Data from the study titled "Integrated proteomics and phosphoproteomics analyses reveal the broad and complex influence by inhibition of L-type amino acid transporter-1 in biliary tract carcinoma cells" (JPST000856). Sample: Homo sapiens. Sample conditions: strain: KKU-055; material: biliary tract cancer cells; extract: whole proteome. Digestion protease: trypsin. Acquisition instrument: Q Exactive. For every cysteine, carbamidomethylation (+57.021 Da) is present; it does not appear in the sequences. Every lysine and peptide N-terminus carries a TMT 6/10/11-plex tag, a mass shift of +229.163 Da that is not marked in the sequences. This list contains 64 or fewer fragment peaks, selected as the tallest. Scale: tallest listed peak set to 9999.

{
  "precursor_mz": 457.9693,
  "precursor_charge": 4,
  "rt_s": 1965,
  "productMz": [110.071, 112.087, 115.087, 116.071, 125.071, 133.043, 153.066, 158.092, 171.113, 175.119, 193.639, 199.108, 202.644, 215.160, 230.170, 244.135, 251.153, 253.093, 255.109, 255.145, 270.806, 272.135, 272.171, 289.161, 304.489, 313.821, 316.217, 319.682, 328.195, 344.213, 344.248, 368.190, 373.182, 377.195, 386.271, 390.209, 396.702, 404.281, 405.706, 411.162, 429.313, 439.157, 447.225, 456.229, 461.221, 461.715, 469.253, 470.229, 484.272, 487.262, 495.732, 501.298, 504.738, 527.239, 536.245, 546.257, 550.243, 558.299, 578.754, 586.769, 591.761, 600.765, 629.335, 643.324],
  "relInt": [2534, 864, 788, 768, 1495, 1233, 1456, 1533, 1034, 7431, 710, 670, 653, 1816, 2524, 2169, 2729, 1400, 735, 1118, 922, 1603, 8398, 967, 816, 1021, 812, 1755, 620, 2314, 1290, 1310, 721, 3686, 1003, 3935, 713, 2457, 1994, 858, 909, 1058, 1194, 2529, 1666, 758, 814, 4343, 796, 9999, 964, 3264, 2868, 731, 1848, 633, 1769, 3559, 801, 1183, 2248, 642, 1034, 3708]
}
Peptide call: RN(deam)HDGECTAAPTNR
Reliability: very high, 99%
Chemical formula: C69[13C]4H118N25[15N]O27S
Monoisotopic mass: 1827.8485 Da
Precursor mass error: -0.2 ppm
Matched intensity: 64%
Bonds covered: 13 of 13
Order taken from the database: none
Peak annotations: y1 = 175.119 | y2 = 289.161 | y3 = 390.209 | y4 = 487.262 | y4++ = 244.135 | y5 = 558.299 | y6 = 629.335 | b1 = 386.271 | b1++ = 193.639 | b2 = 501.298 | b2++ = 251.153 | b3++ = 319.682 | b4++ = 377.195 | b5++ = 405.706 | b5+++ = 270.806 | b6++ = 470.229 | b6+++ = 313.821 | b7++ = 550.243 | b8++ = 600.765 | y1-NH3 = 158.092 | y2-NH3 = 272.135 | y3-NH3 = 373.182 | y4-H2O = 469.253 | b2-NH3 = 484.272 | b4-H2O++ = 368.190 | b5-H2O++ = 396.702 | b6-H2O++ = 461.221 | b6-NH3++ = 461.715 | b8-H2O++ = 591.761 | int. PT-CO = 171.113 | int. PT = 199.108 | int. N(deam)H = 253.093 | int. HDGE = 439.157 | Imm-H = 110.071 | Imm-R-NH3 = 112.087 | Imm-C(cam) = 133.043 | intact tag = 230.170